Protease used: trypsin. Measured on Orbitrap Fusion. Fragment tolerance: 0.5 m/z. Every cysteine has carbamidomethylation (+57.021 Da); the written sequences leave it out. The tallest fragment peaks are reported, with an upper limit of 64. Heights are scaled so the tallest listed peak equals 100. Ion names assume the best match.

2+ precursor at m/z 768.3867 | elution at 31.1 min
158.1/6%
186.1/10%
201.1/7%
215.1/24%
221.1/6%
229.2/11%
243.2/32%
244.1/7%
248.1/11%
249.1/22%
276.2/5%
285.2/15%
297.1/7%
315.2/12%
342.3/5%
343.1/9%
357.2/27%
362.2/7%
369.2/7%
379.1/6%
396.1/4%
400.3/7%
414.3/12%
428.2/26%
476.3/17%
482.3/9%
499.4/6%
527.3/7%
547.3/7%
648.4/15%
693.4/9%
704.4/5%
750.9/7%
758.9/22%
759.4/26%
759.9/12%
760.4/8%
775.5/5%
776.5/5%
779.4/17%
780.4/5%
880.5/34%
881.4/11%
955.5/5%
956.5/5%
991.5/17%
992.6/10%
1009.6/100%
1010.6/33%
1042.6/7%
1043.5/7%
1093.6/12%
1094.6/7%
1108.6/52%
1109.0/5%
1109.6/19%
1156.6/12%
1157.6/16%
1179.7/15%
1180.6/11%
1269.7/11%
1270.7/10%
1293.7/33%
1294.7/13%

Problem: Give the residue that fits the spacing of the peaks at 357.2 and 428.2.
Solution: The spacing of 71.0 matches alanine (A), whose residue mass is 71.0.

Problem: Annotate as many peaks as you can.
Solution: y2 276.2, y4 476.3, y5 547.3, y6 648.4, y7 779.4, y8 880.5, y9 1009.6, y10 1108.6, y11 1179.7, y12 1293.7, b2 243.2, b3 357.2, b4 428.2, b5 527.3, y9-H2O 991.5, b10-H2O 1042.6, b10-NH3 1043.5, a2 215.1, a4 400.3, a5 499.4, precursor-H2O++ 759.4, y7 M+1 780.4, y8 M+1 881.4, y9-H2O M+1 992.6, y9 M+1 1010.6, y11 M+1 1180.6, y12 M+1 1294.7

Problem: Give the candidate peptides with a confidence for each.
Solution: IENAVETMTASIEK 99%

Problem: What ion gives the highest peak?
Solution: The annotation at m/z 1009.6 is y9, which stands for the last 9 residues (ETMTASIEK), charge 1+.

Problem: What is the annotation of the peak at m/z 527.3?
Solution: For m/z 527.3, the assignment is b5: the first 5 residues (IENAV), charge 1+.